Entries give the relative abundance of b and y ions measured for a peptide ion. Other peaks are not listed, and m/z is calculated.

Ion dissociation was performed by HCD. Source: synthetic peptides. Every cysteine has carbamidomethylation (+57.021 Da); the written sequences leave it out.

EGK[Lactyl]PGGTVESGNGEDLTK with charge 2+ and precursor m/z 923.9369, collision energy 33
147.113: 16% "y1"
248.160: 16% "y2"
361.245: 6% "y3"
387.187: 100% "b3"
476.271: 13% "y4"
541.262: 11% "b5"
662.336: 14% "y6"
730.847: 74% "y15^2"
833.400: 21% "y8"
920.432: 35% "y9"
1049.475: 40% "y10"
1148.543: 27% "y11"
1249.591: 11% "y12"
1306.612: 15% "y13"
1363.634: 18% "y14"
1460.686: 91% "y15"

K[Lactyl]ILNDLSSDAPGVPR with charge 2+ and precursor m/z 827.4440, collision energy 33
175.119: 22% "y1"
272.172: 40% "y2"
314.207: 55% "b2"
371.240: 2% "y3"
427.292: 17% "b3"
428.262: 7% "y4"
525.314: 46% "y5"
541.334: 6% "b4"
596.352: 69% "y6"
656.361: 10% "b5"
711.378: 8% "y7"
798.410: 23% "y8"
885.442: 68% "y9"
998.527: 42% "y10"
1113.553: 33% "y11"
1227.596: 68% "y12"
1283.648: 3% "b12"
1340.680: 100% "y13"
1453.765: 7% "y14"

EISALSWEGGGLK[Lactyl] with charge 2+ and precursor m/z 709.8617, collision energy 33
219.134: 1% "y1"
243.134: 1% "b2"
330.166: 6% "b3"
401.203: 2% "b4"
503.282: 46% "y5"
514.287: 1% "b5"
601.319: 2% "b6"
632.325: 1% "y6"
1018.520: 27% "y9"
1030.484: 2% "b10"
1089.557: 22% "y10"
1176.589: 100% "y11"

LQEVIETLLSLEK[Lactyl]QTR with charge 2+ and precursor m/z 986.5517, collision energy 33
175.119: 17% "y1"
242.150: 71% "b2"
276.167: 5% "y2"
371.193: 77% "b3"
404.225: 14% "y3"
470.261: 31% "b4"
583.345: 7% "b5"
604.341: 26% "y4"
733.384: 37% "y5"
933.500: 100% "y7"
1046.584: 91% "y8"
1159.668: 41% "y9"
1260.716: 59% "y10"
1389.758: 87% "y11"
1502.842: 66% "y12"
1601.911: 12% "y13"
1730.953: 11% "y14"